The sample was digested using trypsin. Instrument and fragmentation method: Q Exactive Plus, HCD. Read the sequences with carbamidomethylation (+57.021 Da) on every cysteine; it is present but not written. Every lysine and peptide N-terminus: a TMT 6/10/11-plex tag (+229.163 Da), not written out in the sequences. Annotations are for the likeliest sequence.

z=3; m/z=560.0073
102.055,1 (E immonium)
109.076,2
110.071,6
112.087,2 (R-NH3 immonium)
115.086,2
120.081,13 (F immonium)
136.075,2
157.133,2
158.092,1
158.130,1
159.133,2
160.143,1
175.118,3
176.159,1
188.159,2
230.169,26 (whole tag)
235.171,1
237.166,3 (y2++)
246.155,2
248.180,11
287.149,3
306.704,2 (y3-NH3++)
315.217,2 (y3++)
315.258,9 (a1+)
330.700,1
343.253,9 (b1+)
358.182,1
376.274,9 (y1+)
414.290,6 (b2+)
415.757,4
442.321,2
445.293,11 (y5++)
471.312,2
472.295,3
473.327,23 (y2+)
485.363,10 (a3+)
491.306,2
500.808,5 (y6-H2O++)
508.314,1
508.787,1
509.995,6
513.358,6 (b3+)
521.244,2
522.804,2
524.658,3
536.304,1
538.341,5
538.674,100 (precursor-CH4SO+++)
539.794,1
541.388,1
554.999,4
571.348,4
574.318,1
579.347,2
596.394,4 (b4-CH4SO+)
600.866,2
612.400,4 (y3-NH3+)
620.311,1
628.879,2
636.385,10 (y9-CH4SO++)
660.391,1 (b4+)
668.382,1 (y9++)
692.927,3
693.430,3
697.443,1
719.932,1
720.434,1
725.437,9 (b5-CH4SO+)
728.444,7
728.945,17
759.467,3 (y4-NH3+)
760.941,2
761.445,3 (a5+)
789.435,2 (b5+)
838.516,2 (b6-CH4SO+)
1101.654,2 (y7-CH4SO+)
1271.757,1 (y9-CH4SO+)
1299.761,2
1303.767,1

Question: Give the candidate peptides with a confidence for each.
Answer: IAVM[Oxidation]ELFRPK, 99%

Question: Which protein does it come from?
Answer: DNA damage-binding protein 1 (Ddb1, Q3U1J4), residues 61 to 70.

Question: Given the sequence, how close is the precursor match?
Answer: That is an error of -3.1 ppm, since the calculated m/z is 560.0091.